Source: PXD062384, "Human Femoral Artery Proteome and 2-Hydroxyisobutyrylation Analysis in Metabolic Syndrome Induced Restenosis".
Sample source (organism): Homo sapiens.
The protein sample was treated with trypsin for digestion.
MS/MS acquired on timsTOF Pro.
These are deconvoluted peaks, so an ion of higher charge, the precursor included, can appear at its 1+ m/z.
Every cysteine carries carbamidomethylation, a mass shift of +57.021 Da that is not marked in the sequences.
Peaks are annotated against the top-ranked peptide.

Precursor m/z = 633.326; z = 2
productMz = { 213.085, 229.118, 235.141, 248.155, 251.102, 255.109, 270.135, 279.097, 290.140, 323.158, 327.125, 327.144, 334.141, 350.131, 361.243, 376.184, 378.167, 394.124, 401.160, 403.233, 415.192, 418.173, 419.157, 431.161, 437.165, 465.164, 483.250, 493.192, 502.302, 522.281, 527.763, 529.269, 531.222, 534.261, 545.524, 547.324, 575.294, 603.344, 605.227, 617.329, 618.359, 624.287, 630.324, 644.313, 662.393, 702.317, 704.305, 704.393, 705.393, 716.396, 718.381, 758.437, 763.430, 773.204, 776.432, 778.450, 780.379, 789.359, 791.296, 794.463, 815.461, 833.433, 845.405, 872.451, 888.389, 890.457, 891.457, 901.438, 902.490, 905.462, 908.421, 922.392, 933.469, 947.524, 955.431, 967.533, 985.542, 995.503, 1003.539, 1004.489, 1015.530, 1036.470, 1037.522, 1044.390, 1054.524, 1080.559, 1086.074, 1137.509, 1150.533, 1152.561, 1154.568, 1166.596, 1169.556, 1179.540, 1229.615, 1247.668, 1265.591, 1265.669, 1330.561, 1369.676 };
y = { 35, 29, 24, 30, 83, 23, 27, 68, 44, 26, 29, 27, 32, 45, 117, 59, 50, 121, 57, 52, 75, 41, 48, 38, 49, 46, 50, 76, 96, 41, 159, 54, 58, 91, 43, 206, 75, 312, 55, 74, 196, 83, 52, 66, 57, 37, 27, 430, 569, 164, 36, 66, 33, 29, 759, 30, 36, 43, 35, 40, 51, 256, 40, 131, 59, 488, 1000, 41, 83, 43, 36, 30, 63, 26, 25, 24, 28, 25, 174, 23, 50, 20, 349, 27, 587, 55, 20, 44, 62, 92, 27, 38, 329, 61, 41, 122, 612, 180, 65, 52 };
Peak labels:
y2 +DR: 290.140
y3 +L: 403.233
y4 +V: 502.302
y5 +T: 603.344
y6 +T: 704.393
y7 +E: 833.433
y8 +G: 890.457
y9 +F: 1037.522
y10 +D: 1152.561
b2 +LD: 229.118
b3 +F: 376.184
y8-H2O: 872.451
b4-H2O: 415.192
b8-H2O: 845.405
internal FGE: 334.141
Ranked matches:
1) LDFGETTVLDR: 90%
Chemical formula: C55H88N14O20
Theoretical neutral mass: 1264.6299 Da
Cleavages seen: 9 of 10
Protein: Mitogen-activated protein kinase kinase kinase 5 (MAP3K5, Q99683)
Order not fixed by the main ion series: D10-R11